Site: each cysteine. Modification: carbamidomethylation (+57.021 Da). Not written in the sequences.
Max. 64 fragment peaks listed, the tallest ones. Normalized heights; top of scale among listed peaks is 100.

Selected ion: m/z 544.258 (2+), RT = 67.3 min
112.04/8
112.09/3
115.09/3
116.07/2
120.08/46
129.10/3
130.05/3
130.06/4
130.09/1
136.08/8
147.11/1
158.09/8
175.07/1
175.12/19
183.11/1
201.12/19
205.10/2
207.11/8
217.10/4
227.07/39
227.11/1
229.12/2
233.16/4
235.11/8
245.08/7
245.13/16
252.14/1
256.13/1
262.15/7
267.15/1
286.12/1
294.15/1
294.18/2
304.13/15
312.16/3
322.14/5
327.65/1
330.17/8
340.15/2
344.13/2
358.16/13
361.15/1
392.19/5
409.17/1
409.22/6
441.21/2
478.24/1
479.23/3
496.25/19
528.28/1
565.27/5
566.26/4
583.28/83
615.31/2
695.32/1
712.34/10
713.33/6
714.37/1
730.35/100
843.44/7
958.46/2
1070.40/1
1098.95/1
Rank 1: [Acetyl]-SDLFSSFSR
Estimated confidence: 99%
Mods: acetylation on the N-terminus
Elemental formula: C48H70N12O17
Theoretical neutral mass: 1086.4982 Da
Bonds covered: 8 of 8
Protein match: Cyclic nucleotide-binding protein (TPE_2295, S6A911)
Precursor neutral mass: 1086.501 Da
Explained peaks: imm(R-NH3) (112.09), imm(F) (120.08), b1 (130.05), y1-NH3 (158.09), int SS (175.07), y1 (175.12), int DL-CO (201.12), int FS-CO (207.11), int FS-H2O (217.10), b2-H2O (227.07), int DL (229.12), int FS (235.11), b2 (245.08), y2-NH3 (245.13), y2 (262.15), int FSS-H2O (304.13), int FSS (322.14), a3 (330.17), b3-H2O (340.15), b3 (358.16), y3-NH3 (392.19), int SSFS (409.17), y3 (409.22), y4-H2O (478.24), y4-NH3 (479.23), y4 (496.25), y5-H2O (565.27), y5-NH3 (566.26), y5 (583.28), y6-H2O (712.34), y6-NH3 (713.33), y6 (730.35), y7 (843.44), y8 (958.46)

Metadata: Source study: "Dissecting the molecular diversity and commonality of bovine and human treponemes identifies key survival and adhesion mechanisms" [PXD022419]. Experimental condition: organism: Treponema pedis; material: cell pellet. Proteolysis: trypsin. Mass spectrometer: Q Exactive.